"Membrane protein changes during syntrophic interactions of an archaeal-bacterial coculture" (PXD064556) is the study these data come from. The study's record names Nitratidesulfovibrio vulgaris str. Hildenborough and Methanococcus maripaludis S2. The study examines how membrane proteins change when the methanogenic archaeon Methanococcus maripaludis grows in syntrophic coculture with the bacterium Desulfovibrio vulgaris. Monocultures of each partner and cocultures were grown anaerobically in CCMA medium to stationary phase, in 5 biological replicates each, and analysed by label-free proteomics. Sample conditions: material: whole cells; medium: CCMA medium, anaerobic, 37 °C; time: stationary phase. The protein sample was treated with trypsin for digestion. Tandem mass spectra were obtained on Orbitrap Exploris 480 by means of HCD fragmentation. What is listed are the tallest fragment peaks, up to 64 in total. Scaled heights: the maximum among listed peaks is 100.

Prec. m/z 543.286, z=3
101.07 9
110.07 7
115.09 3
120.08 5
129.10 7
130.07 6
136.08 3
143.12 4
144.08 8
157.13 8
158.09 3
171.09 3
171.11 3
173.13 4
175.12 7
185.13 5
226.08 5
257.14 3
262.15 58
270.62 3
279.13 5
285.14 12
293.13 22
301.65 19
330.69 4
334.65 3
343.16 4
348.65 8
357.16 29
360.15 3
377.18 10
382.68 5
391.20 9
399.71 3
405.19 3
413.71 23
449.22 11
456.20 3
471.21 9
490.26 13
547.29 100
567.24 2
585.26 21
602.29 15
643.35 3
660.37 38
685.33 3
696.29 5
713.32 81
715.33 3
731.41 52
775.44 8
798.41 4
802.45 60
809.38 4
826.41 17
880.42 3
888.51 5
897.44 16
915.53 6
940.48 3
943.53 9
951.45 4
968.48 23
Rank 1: HFWNQLAALGLDSR
Reliability: confident, 99%
Not ruled out: none in contention
Formula: C74H110N22O20; Calculated monoisotopic mass: 1626.8267 Da; Matched intensity: 84%; Species: Nitratidesulfovibrio vulgaris; Order not fixed by the main ion series: H1-F2
Marked peaks: {"175.12": "y1", "262.15": "y2", "377.18": "y3", "490.26": "y4", "547.29": "y5", "660.37": "y6", "330.69": "y6^2", "731.41": "y7", "802.45": "y8", "915.53": "y9", "285.14": "b2", "471.21": "b3", "585.26": "b4", "293.13": "b4^2", "713.32": "b5", "357.16": "b5^2", "826.41": "b6", "413.71": "b6^2", "897.44": "b7", "449.22": "b7^2", "968.48": "b8", "158.09": "y1-NH3", "360.15": "y3-NH3", "643.35": "y6-NH3", "696.29": "b5-NH3", "348.65": "b5-NH3^2", "809.38": "b6-NH3", "405.19": "b6-NH3^2", "951.45": "b8-NH3", "257.14": "a2", "685.33": "a5", "798.41": "a6", "940.48": "a8", "143.12": "internal LG-CO", "157.13": "internal LA-CO", "171.11": "internal LG", "185.13": "internal LA", "101.07": "imm. Q", "110.07": "imm. H", "120.08": "imm. F"}